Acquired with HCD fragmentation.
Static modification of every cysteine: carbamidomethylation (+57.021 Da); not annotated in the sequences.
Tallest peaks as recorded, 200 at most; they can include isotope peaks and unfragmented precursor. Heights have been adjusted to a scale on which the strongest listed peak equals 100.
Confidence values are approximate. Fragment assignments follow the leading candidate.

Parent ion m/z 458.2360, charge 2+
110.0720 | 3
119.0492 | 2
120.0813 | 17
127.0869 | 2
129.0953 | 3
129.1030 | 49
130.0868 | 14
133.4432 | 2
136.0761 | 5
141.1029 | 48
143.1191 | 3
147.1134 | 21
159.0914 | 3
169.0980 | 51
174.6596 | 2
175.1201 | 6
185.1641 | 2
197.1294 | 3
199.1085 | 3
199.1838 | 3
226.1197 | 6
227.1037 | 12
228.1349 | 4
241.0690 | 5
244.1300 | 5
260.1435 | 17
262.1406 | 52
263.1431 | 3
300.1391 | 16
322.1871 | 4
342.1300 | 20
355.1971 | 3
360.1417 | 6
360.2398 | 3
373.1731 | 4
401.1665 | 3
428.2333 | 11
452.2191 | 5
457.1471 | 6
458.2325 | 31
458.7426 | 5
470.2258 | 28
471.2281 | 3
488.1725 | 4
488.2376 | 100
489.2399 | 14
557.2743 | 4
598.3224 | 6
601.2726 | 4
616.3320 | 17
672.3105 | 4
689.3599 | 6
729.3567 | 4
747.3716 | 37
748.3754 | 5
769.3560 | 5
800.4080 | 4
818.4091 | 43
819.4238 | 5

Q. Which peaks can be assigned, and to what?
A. y1-H2O (129.1030), y1-NH3 (130.0868), a2 (141.1029), y1 (147.1134), b2 (169.0980), int PE-CO (199.1085), int PE (227.1037), y2-H2O (244.1300), int MK (260.1435), y2 (262.1406), y2 M+1 (263.1431), b3 (300.1391), int PED (342.1300), int KPE (355.1971), y3-H2O (373.1731), b4 (428.2333), precursor++ (458.2325), y4-H2O (470.2258), y4-H2O M+1 (471.2281), y4 (488.2376), y4 M+1 (489.2399), y5-H2O (598.3224), y5 (616.3320), y6-H2O (729.3567), y6 (747.3716), y6 M+1 (748.3754), b7 (769.3560), y7-H2O (800.4080), y7 (818.4091)

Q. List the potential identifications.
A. PAMKPEDK (prob. 0.99)